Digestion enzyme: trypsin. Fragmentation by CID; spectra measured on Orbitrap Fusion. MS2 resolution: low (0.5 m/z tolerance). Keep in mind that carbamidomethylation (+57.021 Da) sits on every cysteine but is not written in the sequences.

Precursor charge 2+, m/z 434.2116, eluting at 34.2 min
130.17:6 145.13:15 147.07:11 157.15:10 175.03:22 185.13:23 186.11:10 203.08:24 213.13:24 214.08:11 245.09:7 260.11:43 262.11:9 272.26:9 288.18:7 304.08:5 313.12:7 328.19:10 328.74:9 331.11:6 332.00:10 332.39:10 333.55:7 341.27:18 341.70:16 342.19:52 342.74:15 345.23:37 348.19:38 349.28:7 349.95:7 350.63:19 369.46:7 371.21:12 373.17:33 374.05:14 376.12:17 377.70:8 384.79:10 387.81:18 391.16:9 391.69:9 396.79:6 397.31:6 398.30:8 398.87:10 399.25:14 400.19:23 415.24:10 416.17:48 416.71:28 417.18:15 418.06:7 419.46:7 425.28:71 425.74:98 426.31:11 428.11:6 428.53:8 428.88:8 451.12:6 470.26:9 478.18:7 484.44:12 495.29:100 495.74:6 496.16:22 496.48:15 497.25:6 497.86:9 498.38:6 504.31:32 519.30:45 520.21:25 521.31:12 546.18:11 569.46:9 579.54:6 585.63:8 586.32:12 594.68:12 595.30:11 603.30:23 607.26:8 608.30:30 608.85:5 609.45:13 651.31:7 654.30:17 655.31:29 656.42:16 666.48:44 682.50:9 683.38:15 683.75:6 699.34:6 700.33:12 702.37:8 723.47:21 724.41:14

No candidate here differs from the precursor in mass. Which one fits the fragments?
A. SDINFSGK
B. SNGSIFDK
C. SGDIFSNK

Candidate C.

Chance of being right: 0.99
Fragment annotation: y1-NH3 at 130.17 | b2 at 145.13 | y1 at 147.07 | b3 at 260.11 | y3-NH3 at 331.11 | y3 at 348.19 | b4 at 373.17 | precursor-H2O(2+) at 425.28 | y4-NH3 at 478.18 | y4 at 495.29 | b6 at 607.26 | y5 at 608.30 | y6 at 723.47